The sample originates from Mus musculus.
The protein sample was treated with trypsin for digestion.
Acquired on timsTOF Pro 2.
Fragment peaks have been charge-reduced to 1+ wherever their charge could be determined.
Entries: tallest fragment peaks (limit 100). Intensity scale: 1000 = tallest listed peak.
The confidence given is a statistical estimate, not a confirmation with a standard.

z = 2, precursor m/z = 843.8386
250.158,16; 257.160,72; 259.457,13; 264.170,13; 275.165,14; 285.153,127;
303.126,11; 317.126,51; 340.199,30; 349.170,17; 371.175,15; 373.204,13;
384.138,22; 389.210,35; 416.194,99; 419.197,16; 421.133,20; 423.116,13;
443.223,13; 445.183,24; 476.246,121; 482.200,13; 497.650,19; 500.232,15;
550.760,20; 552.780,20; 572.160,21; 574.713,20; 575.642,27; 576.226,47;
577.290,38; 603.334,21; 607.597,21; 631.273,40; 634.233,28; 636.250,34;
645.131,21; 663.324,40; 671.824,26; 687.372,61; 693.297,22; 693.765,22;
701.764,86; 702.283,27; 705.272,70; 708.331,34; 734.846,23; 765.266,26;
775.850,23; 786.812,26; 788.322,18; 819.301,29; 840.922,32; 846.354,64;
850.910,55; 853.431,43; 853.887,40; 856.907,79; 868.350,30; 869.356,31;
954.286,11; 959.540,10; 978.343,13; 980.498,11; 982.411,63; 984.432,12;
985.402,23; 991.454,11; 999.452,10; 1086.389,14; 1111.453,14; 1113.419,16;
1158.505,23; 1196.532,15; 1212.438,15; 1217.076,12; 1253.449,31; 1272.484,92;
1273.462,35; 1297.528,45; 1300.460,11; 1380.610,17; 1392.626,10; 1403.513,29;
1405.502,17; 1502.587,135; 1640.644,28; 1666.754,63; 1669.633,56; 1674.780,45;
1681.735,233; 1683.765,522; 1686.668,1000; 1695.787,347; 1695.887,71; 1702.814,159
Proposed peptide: GGAVMC(+57.02)ENC(+57.02)MTSNQK
Confidence in the match: 0.99
Modifications: carbamidomethylation on C6 and carbamidomethylation on C9 | Molecular formula: C63H107N21O25S4 | Theoretical neutral mass: 1685.6630 Da | Bond coverage: 10 of 14 | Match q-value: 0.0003 | Protein: Transcriptional repressor p66 alpha (Gatad2a, Q8CHY6) | Position in protein: 431-445 | Organism: Mus musculus | Residues whose order the peaks leave open: A3-V4, N13-K15
What each peak is: 389.210 -> y3, 476.246 -> y4, 577.290 -> y5, 708.331 -> y6, 868.350 -> y7, 982.411 -> y8, 1111.453 -> y9, 636.250 -> y10++, 701.764 -> y11++, 786.812 -> y13++, 285.153 -> b4, 416.194 -> b5, 576.226 -> b6, 705.272 -> b7, 819.301 -> b8, 257.160 -> y2-H2O, 1253.449 -> y10-H2O, 1686.668 -> p, 869.356 -> y7 isotope